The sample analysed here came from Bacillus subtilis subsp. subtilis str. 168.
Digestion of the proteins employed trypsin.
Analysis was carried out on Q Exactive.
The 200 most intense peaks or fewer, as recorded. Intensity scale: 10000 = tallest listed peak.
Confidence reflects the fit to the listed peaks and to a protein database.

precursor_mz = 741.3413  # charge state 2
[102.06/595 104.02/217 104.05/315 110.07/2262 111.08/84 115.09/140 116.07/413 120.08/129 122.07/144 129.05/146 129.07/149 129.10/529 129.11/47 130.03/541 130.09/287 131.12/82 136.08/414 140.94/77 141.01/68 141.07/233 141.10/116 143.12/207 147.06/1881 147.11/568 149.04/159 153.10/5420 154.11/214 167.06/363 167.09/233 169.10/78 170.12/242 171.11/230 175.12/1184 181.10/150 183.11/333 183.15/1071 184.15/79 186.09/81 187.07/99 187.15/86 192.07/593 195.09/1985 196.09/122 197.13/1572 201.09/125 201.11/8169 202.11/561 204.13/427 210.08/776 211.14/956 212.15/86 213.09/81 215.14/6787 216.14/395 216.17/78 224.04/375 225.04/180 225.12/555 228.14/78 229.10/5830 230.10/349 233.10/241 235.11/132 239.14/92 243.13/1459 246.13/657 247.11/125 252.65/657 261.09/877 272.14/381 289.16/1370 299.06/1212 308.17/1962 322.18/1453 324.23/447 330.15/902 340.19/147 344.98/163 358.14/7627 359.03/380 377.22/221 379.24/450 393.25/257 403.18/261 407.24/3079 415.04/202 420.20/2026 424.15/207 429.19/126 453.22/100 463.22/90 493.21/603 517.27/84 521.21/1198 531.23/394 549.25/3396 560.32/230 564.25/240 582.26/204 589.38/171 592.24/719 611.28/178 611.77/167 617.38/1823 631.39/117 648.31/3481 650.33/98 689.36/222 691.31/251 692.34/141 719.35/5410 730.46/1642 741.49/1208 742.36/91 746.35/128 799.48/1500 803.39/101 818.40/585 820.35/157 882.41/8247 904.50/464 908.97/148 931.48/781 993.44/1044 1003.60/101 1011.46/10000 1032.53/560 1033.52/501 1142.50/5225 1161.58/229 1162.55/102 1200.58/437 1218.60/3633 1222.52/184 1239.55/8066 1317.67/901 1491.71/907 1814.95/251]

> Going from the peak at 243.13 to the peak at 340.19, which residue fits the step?
A gap of 97.06 fits proline (P), residue mass 97.05.

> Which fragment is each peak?
y_1 +R at 175.12, y_2 +N at 289.16, y_3 +M at 420.20, y_4 +E at 549.25, y_5 +V at 648.31, y_6 +A at 719.35, y_7 +Y at 882.41, y_8 +E at 1011.46, y_9 +M at 1142.50, y_10 +P at 1239.55, b_2 +EL at 243.13, b_3 +P at 340.19, y_2-NH3 at 272.14, y_3-NH3 at 403.18, y_8-H2O at 993.44, y_10-NH3 at 1222.52, y_10-NH3++ at 611.77, b_2-H2O at 225.12, b_3-H2O at 322.18, b_4-H2O at 453.22, b_5-H2O at 582.26, a_1 at 102.06, a_2 at 215.14, AV-CO internal at 143.12, AV internal at 171.11, LP-CO internal at 183.15, PM-CO internal at 201.11, LP internal at 211.14, PM internal at 229.10, ME-CO internal at 233.10, YA internal at 235.11, ME internal at 261.09, PME internal at 358.14, MEY internal at 424.15, EYAV internal at 463.22, PMEY internal at 521.21, PMEYA internal at 592.24, PMEYAV internal at 691.31, imm M at 104.05, imm R at 129.11, imm Y at 136.08, LP-CO internal 13C at 184.15, PM-CO internal 13C at 202.11, LP internal 13C at 212.15, a_2 13C at 216.14, PM internal 13C at 230.10

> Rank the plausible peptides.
{"ELPMEYAVEMNR": "99%"}

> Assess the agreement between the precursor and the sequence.
Compared with the calculated m/z (741.3418), the error amounts to -0.7 ppm.

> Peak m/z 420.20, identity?
It is y_3 at m/z 420.20: the last 3 residues (MNR), charge 1+.

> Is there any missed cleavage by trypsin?
There are none.

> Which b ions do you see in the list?
b2 and b3.